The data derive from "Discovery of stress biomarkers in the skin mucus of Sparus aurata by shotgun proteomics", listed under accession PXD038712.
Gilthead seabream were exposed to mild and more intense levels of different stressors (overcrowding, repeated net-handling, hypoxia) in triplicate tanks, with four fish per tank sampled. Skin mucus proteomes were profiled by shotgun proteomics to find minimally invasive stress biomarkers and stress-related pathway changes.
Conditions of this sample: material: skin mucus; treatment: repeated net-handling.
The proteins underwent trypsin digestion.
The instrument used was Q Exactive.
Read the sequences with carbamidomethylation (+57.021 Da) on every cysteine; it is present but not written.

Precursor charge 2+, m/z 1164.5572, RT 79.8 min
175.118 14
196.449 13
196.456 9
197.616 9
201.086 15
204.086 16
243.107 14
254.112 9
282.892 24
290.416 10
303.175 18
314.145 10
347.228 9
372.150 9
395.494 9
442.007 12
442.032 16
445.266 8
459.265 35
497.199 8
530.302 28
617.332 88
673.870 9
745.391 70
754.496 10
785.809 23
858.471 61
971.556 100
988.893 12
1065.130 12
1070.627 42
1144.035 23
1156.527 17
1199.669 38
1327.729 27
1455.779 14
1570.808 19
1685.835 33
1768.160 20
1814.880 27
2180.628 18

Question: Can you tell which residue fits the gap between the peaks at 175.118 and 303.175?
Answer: Observed 128.057, residue mass 128.059, matched to glutamine (Q).

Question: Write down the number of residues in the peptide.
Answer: The peptide has 21 residues.

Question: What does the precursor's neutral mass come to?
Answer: Using (m/z − 1.00728) × 2, the mass is 2327.100 Da.

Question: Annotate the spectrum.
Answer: 971.556 = y9, 617.332 = y6, 745.391 = y7, 858.471 = y8, 1070.627 = y10, 1199.669 = y11, 459.265 = y4, 1685.835 = y15, 530.302 = y5, 1327.729 = y12, 1814.880 = y16, 1570.808 = y14, 303.175 = y2, 201.086 = b2, 175.118 = y1, 243.107 = int. NQ, 1455.779 = y13, 314.145 = int. ANQ, 254.112 = b3-H2O, 372.150 = int. NQE, 497.199 = b5-NH3

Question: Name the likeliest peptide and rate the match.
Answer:
#1 AEANQEDDQQEVLLQSAGVQR: secure, 99%

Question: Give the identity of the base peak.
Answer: m/z 971.556 is identified as y9, representing the last 9 residues (LLQSAGVQR), charge 1+.

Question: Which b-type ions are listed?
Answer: b2.